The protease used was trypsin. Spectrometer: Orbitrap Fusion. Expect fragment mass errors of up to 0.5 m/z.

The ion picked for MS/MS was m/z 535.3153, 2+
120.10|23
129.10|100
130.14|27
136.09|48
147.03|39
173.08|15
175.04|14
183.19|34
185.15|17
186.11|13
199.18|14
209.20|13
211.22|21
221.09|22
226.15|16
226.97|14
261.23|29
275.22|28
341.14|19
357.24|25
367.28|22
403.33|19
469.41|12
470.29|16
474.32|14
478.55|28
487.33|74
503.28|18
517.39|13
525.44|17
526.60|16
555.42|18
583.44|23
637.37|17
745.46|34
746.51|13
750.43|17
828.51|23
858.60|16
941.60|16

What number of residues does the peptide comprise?
Peptide length = 9 residues.

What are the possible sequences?
KLDLIPENK (99%)

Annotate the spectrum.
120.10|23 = unknown
129.10|100 = y1-H2O
130.14|27 = unknown
136.09|48 = unknown
147.03|39 = y1
173.08|15 = unknown
175.04|14 = unknown
183.19|34 = unknown
185.15|17 = unknown
186.11|13 = unknown
199.18|14 = unknown
209.20|13 = unknown
211.22|21 = unknown
221.09|22 = unknown
226.15|16 = unknown
226.97|14 = unknown
261.23|29 = y2
275.22|28 = unknown
341.14|19 = unknown
357.24|25 = b3
367.28|22 = unknown
403.33|19 = unknown
469.41|12 = unknown
470.29|16 = b4 or y4-NH3
474.32|14 = unknown
478.55|28 = unknown
487.33|74 = y4
503.28|18 = unknown
517.39|13 = unknown
525.44|17 = unknown
526.60|16 = unknown
555.42|18 = a5
583.44|23 = b5
637.37|17 = unknown
745.46|34 = unknown
746.51|13 = unknown
750.43|17 = unknown
828.51|23 = y7
858.60|16 = unknown
941.60|16 = y8

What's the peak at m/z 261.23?
For m/z 261.23, the assignment is y2: the last 2 residues (NK), charge 1+.

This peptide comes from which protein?
Biotin synthase (bioB, P57378), residues 305 to 313.

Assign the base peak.
For m/z 129.10, the assignment is y1-H2O: the last residue (K), charge 1+ after loss of water.